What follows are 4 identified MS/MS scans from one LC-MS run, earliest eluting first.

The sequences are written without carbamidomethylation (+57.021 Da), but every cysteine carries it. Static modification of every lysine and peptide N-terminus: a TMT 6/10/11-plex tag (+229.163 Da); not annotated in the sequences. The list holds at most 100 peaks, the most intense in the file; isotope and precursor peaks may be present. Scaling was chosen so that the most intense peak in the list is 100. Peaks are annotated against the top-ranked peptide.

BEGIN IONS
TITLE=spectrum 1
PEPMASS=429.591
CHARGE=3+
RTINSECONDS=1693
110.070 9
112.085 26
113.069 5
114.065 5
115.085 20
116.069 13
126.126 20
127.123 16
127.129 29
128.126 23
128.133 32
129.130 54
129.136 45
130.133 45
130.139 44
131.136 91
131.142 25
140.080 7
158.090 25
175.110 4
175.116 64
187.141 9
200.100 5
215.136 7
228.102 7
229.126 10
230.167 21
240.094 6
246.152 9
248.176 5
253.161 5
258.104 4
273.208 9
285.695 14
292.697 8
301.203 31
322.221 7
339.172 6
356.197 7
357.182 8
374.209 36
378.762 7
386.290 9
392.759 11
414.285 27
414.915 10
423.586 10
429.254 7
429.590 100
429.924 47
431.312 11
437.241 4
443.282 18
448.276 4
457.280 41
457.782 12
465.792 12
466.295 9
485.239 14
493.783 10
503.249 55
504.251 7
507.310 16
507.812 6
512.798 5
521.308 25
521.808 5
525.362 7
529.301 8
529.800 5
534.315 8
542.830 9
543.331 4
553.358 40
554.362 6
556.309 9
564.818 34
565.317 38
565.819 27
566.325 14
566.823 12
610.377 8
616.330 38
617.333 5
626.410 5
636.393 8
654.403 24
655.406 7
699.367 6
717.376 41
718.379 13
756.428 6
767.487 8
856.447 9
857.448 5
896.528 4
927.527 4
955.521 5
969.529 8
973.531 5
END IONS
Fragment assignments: 429.590 parent+++, 131.136 reporter, 175.116 y1, 503.249 y4, 129.130 reporter, 429.924 parent+++ isotope, 129.136 reporter, 130.133 reporter, 130.139 reporter, 457.280 b6++, 717.376 y6, 553.358 b3-NH3, 616.330 y5, 374.209 y3, 128.133 reporter, 301.203 b1, 127.129 reporter, 414.285 b2, 112.085 imm(R-NH3), 158.090 y1-NH3, 521.308 b7++, 131.142 reporter, 654.403 b4-NH3, 128.126 reporter, 230.167 intact tag, 126.126 reporter, 127.123 reporter, 485.239 y4-H2O, 285.695 b3++, 718.379 y6 isotope, 457.782 b6++ isotope, 392.759 b5++, 229.126 y2-NH3, 423.586 parent-H2O+++, 493.783 y8++, 187.141 int. TL-CO, 273.208 a1, 246.152 y2, 386.290 a2, 856.447 y7-NH3, 357.182 y3-NH3, 969.529 y8-NH3, 767.487 b5-NH3, 215.136 int. TL, 655.406 b4-NH3 isotope, 504.251 y4 isotope, 356.197 y3-H2O, 240.094 int. EQ-H2O, 554.362 b3-NH3 isotope, 699.367 y6-H2O, 617.333 y5 isotope, 521.808 b7++ isotope, 200.100 int. QA, 512.798 b7-NH3++, 857.448 y7-NH3 isotope, 258.104 int. EQ, 896.528 b6-NH3, 437.241 y7++, 448.276 b6-H2O++
ID: ALRTLEQAR (confidence 99%)
Modifications: only the fixed ones
Matched intensity: 76%
Backbone bonds with an ion: 8 of 8
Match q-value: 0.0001

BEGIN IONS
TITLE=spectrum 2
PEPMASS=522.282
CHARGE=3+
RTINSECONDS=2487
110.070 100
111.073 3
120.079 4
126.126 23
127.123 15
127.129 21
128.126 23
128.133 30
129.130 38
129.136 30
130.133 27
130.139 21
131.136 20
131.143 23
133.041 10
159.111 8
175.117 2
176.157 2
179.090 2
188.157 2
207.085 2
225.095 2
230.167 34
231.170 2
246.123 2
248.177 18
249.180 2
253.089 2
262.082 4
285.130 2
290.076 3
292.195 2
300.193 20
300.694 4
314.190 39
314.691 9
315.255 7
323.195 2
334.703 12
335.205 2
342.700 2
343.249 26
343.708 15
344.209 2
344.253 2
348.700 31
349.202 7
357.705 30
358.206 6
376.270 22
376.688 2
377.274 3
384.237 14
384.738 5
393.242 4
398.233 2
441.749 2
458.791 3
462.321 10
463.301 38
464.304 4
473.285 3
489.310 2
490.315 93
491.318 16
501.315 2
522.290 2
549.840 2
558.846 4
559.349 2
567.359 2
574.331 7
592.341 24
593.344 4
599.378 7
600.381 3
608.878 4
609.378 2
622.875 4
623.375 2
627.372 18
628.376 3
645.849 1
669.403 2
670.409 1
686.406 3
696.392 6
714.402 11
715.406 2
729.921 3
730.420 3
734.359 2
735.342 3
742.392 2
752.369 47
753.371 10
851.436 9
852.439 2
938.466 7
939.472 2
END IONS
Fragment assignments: 110.070 imm(H), 490.315 b2, 752.369 y4, 314.190 b3++, 129.130 reporter, 463.301 y2, 230.167 intact tag, 348.700 b4-H2O++, 128.133 reporter, 129.136 reporter, 357.705 b4++, 130.133 reporter, 343.249 b1, 592.341 y3, 128.126 reporter, 126.126 reporter, 131.143 reporter, 376.270 y1, 130.139 reporter, 127.129 reporter, 131.136 reporter, 627.372 b3, 491.318 b2 isotope, 127.123 reporter, 714.402 b4, 753.371 y4 isotope, 133.041 imm(C(cam)), 462.321 a2, 851.436 y5, 314.691 b3++ isotope, 599.378 a3, 349.202 b4-H2O++ isotope, 315.255 a1, 938.466 y6, 574.331 y3-H2O, 358.206 b4++ isotope, 696.392 b4-H2O, 464.304 y2 isotope, 120.079 imm(F), 593.344 y3 isotope, 262.082 int. CE-CO, 111.073 imm(H) isotope, 686.406 a4, 735.342 y4-NH3, 600.381 a3 isotope, 628.376 b3 isotope, 290.076 int. CE, 377.274 y1 isotope, 734.359 y4-H2O, 225.095 int. HS, 344.253 b1 isotope, 715.406 b4 isotope, 231.170 intact tag isotope, 285.130 int. FH, 398.233 b5-H2O++, 852.439 y5 isotope, 939.472 y6 isotope, 376.688 y4++, 207.085 int. HS-H2O
ID: LFHSVCESK (confidence 99%)
Modifications: only the fixed ones
Matched intensity: 85%
Backbone bonds with an ion: 8 of 8
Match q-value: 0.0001

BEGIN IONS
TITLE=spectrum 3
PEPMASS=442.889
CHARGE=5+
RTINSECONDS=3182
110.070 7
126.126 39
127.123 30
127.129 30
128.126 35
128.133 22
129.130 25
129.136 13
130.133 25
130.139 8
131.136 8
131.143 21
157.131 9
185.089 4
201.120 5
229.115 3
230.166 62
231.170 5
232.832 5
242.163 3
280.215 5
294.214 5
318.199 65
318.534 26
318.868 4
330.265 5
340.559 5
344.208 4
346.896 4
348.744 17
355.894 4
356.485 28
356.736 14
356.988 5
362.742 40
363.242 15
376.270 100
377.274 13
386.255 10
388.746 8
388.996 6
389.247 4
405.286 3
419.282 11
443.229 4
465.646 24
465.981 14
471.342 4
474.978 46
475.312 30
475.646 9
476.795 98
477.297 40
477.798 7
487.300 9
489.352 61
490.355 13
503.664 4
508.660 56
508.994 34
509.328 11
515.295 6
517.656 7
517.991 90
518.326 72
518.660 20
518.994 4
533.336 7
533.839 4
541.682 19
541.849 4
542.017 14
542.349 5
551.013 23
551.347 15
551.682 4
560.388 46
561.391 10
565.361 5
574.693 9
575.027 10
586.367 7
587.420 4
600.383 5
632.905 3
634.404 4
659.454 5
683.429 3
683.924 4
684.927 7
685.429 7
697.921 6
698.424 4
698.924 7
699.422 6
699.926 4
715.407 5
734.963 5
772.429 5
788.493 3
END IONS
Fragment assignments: 376.270 y1, 476.795 b4++, 517.991 b7+++, 518.326 b7+++ isotope, 318.199 b4+++, 230.166 intact tag, 489.352 y2, 560.388 y3, 474.978 b6+++, 477.297 b4++ isotope, 362.742 b2++, 126.126 reporter, 128.126 reporter, 127.123 reporter, 475.312 b6+++ isotope, 127.129 reporter, 318.534 b4+++ isotope, 130.133 reporter, 129.130 reporter, 551.013 b8+++, 128.133 reporter, 131.143 reporter, 518.660 b7+++ 2nd isotope, 363.242 b2++ isotope, 551.347 b8+++ isotope, 490.355 y2 isotope, 129.136 reporter, 377.274 y1 isotope, 419.282 b3++, 561.391 y3 isotope, 575.027 b9+++ isotope, 487.300 int. KE, 475.646 b6+++ 2nd isotope, 574.693 b9+++, 131.136 reporter, 130.139 reporter, 477.798 b4++ 2nd isotope, 586.367 int. DLK, 533.336 b5++, 110.070 imm(H), 659.454 y4, 600.383 int. LKE, 734.963 y9-H2O++, 231.170 intact tag isotope, 201.120 int. LD-CO, 294.214 b1++, 715.407 int. DLKE, 587.420 b1, 551.682 b8+++ 2nd isotope, 533.839 b5++ isotope, 518.994 b7+++ 3rd isotope, 318.868 b4+++ 2nd isotope, 355.894 b5+++, 471.342 y2-H2O, 788.493 y5, 242.163 b2+++, 229.115 int. LD
ID: KHLDLKEVALK (confidence 99%)
Modifications: only the fixed ones
Matched intensity: 76%
Backbone bonds with an ion: 10 of 10
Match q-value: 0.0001

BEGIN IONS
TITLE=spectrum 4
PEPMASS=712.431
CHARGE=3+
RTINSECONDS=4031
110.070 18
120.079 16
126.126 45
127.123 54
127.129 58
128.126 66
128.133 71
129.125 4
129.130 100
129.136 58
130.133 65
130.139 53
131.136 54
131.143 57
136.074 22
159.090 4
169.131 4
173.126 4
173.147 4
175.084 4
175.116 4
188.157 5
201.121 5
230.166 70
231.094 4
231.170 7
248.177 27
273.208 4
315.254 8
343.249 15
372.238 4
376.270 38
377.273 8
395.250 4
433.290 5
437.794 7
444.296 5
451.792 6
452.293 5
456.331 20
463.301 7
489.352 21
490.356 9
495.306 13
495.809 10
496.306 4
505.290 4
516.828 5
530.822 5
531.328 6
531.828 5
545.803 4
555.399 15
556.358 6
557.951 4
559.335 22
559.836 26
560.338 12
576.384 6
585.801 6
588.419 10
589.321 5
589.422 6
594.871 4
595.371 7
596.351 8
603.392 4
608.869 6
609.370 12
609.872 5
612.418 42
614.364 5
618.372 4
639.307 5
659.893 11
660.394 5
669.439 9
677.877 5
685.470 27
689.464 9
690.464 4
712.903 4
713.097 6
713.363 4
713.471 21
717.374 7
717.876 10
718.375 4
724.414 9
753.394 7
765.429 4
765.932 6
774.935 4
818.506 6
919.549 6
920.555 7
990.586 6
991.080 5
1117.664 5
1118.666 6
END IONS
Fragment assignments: 129.130 reporter, 128.133 reporter, 230.166 intact tag, 128.126 reporter, 130.133 reporter, 127.129 reporter, 129.136 reporter, 131.143 reporter, 127.123 reporter, 131.136 reporter, 130.139 reporter, 126.126 reporter, 376.270 y1, 559.836 b7++ isotope, 559.335 b7++, 489.352 y2, 495.306 b5++, 560.338 b7++ 2nd isotope, 495.809 b5++ isotope, 588.419 y3, 689.464 y4, 490.356 y2 isotope, 377.273 y1 isotope, 231.170 intact tag isotope, 920.555 y6 isotope, 608.869 b8++, 919.549 y6, 765.932 b11-H2O++ isotope, 451.792 b4++, 1118.666 b7 isotope, 589.422 y3 isotope, 818.506 y5, 452.293 b4++ isotope, 530.822 b6++, 1117.664 b7, 395.250 b3++, 765.429 b11-H2O++, 690.464 y4 isotope, 129.125 reporter, 273.208 a1, 496.306 b5++ 2nd isotope
ID: AKMLSAGVTETVLK (confidence 99%)
Modifications: only the fixed ones
Matched intensity: 67%
Backbone bonds with an ion: 11 of 13
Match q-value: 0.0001

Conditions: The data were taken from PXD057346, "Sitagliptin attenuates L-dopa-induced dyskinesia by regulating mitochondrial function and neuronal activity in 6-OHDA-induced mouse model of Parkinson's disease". Taxon: Mus musculus. Conditions of this sample: run type: fraction series; material: striatum; mixed conditions: vehicle + L-dopa and sitagliptin + L-dopa; fraction: fraction 01. Enzyme used for proteolysis: trypsin. The spectra come from Orbitrap Exploris 240, and fragmentation was by HCD.